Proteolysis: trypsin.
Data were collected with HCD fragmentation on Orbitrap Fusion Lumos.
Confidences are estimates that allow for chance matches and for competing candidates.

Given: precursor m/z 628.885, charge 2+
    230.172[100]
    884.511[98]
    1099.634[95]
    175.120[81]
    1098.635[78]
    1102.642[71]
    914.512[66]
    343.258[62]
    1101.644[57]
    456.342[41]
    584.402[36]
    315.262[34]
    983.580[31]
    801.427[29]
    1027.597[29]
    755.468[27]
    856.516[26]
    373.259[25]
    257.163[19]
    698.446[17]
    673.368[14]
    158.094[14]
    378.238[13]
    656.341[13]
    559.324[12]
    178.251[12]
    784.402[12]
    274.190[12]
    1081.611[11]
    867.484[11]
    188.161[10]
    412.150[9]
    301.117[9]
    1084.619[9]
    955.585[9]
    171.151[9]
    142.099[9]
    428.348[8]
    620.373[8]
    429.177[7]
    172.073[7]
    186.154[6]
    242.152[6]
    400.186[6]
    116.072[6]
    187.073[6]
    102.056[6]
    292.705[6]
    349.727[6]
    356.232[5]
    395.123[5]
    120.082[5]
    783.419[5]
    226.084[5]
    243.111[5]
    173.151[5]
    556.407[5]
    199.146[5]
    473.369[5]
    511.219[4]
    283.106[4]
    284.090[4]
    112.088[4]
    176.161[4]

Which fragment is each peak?
y(1) at 175.12, y(2) at 274.19, y(3) at 373.26, y(5) at 559.32, y(6) at 673.37, y(7) at 801.43, y(8) at 914.51, b(1) at 343.26, b(2) at 456.34, b(3) at 584.40, b(4) at 698.45, b(5) at 755.47, b(6) at 884.51, b(7) at 983.58, y(1)-NH3 at 158.09, y(2)-NH3 at 257.16, y(3)-NH3 at 356.23, y(6)-NH3 at 656.34, y(7)-H2O at 783.42, y(7)-NH3 at 784.40, b(6)-NH3 at 867.48, a(1) at 315.26, a(2) at 428.35, a(3) at 556.41, a(6) at 856.52, a(7) at 955.59, prec-NH3++ at 620.37, int VV-CO at 171.15, int NG at 172.07, int GE at 187.07, int VV at 199.15, int IQ at 242.15, int QN at 243.11, int NGE-H2O at 283.11, int NGE at 301.12, int NGEV at 400.19, int QNGE at 429.18, E immonium at 102.06, R-NH3 immonium at 112.09, intact tag at 230.17

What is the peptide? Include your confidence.
#1 [TMT6plex]-LIQNGEVVR 99%

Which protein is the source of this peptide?
Arginine--tRNA ligase (argS, B8FZ89), residues 377 to 385.